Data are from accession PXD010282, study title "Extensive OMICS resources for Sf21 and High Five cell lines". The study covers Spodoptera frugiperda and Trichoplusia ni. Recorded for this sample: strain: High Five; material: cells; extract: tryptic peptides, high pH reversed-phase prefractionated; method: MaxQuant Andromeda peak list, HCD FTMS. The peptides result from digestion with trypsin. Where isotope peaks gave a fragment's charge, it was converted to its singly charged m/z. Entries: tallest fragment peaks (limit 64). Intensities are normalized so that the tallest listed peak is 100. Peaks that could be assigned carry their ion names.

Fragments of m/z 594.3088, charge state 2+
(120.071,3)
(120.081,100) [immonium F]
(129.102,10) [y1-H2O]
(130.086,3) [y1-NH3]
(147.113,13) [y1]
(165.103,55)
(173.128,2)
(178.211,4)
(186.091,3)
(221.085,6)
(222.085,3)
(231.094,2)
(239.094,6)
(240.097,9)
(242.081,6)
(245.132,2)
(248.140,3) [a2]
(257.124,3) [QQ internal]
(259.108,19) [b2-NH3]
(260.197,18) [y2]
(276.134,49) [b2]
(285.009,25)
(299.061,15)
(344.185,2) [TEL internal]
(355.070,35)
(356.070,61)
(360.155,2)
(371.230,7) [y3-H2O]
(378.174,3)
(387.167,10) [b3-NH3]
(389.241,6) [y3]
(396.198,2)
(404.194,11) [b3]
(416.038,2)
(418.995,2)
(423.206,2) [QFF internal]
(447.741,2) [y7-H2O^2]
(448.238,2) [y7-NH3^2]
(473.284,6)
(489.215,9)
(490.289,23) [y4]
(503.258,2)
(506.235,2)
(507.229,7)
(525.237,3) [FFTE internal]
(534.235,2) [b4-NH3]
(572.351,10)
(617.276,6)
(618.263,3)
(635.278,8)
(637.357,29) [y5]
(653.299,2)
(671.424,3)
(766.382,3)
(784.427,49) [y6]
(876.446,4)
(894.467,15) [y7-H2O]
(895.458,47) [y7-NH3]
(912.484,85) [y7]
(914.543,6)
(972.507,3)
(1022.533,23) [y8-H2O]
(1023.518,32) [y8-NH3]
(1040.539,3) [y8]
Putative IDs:
  FQQFFTELK | 99%
Modified residues: none
Theoretical neutral mass: 1186.6023 Da
Mass error: +0.7 ppm
Cleavages seen: 8 of 8
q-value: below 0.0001
Protein match: Nucleolar protein 6 (LOC113493779, A0A7E5VH03)
Taxon: Trichoplusia ni
Measured neutral mass: 1186.603 Da
Residues whose order the peaks leave open: none